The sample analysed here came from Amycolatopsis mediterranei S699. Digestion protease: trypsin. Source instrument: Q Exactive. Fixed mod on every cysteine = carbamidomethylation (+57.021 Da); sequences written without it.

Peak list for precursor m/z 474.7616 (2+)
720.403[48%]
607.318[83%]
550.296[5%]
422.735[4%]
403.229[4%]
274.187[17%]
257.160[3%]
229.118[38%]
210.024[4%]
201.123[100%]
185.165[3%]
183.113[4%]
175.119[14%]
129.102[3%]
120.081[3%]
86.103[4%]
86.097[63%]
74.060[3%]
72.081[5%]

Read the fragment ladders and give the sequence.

Precursor record: m/z 474.7616 | charge 2+ | neutral mass 947.509 Da.

Reading from the C-terminal end, the y series starts at water plus a proton (19.018):
y1 175.119: +156.101 = R
y2 274.187: +99.068 = V
y3 403.229: +129.042 = E
y4 550.296: +147.067 = F
y5 607.318: +57.022 = G
y6 720.403: +113.085 = L/I
Beyond the last y ion, up to the whole peptide (MH+): 228.11 = a gap that fits D + L/I, or E + V, or M + P (order open)

Partial sequence: {228.11}LGFEVR. Leu and Ile weigh the same, so both are written L.

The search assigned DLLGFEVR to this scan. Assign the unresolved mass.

DL accounts for the 228.11 gap (calc. 228.111).
The peptide's calculated mass is 947.508 Da.

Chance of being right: 99%
Explained peaks: {"y1+": 175.119, "y2+": 274.187, "y3+": 403.229, "y4+": 550.296, "y5+": 607.318, "y6+": 720.403, "b2+": 229.118, "y2-NH3+": 257.160, "a2+": 201.123, "immonium V": 72.081, "immonium L/I": 86.097, "immonium F": 120.081}